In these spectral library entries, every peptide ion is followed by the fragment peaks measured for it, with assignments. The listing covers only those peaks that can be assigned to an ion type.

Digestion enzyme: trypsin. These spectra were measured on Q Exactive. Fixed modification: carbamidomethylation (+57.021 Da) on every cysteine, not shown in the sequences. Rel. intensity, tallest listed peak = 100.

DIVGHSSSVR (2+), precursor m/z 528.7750
175.119 100 y1
201.123 87 a2
229.119 19 b2
535.282 72 y5
672.336 22 y6
729.361 76 y7
828.441 24 y8
Chance of being right: 99%

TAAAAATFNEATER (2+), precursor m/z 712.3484
173.092 57 b2
175.118 26 y1
214.119 12 int(AAA)
226.119 28 b3-H2O
244.129 73 b3
287.171 6 a4
297.153 11 b4-H2O
315.166 36 b4
368.193 11 b5-H2O
405.210 8 y3
476.245 10 y4
719.330 18 y6
866.399 58 y7
967.447 100 y8
1038.490 89 y9
Chance of being right: 90%

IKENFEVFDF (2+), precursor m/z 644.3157
166.086 100 y1
242.186 8 b2
263.102 70 y2-H2O
281.114 57 y2
371.229 10 b3
373.150 14 int(ENF-H2O)
391.163 29 int(ENF)
761.381 14 b6
860.451 16 b7
Chance of being right: 99%